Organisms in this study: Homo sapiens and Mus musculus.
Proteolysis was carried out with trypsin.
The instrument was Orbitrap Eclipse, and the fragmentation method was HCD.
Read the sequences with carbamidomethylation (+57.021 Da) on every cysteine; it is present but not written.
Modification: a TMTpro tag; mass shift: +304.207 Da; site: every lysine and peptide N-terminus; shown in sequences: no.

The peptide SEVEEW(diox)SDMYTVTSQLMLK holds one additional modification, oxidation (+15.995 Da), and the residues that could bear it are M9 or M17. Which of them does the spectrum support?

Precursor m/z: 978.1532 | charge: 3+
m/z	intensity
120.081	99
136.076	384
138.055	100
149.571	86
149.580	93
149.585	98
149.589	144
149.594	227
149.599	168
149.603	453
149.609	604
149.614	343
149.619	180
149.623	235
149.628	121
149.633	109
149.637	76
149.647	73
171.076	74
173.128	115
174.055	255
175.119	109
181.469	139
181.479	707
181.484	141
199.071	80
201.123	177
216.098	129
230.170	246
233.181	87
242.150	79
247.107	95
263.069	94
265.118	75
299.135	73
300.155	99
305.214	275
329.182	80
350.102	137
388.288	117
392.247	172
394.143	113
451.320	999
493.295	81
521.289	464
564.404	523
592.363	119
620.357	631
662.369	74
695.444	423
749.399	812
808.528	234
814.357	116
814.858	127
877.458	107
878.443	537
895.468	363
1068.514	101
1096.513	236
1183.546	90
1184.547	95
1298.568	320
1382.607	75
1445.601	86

ion(s): y_3+ at 695.444, y_4+ at 808.528 and b_9+ at 1445.601 | fits: M9 | does not fit: M17. The site is M9, and the peptide is written SEVEEW(diox)SDM(ox)YTVTSQLMLK.

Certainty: 0.90
Explained peaks: 451.320 (y_1+) | 749.399 (b_4+) | 620.357 (b_3+) | 878.443 (b_5+) | 564.404 (y_2+) | 521.289 (b_2+) | 695.444 (y_3+) | 136.076 (imm(Y)) | 1298.568 (b_8+) | 305.214 (cleaved tag) | 1096.513 (b_6+) | 808.528 (y_4+) | 201.123 (int. TV) | 392.247 (b_1+) | 350.102 (int. SDM(ox)) | 216.098 (int. SQ) | 592.363 (a_3+) | 173.128 (int. TV-CO) | 1068.514 (a_6+) | 247.107 (int. YT-H2O) | 1184.547 (b_7+ 13C) | 263.069 (int. DM(ox)) | 1183.546 (b_7+) | 1445.601 (b_9+) | 493.295 (a_2+) | 329.182 (int. SQL) | 242.150 (int. QL) | 265.118 (int. YT)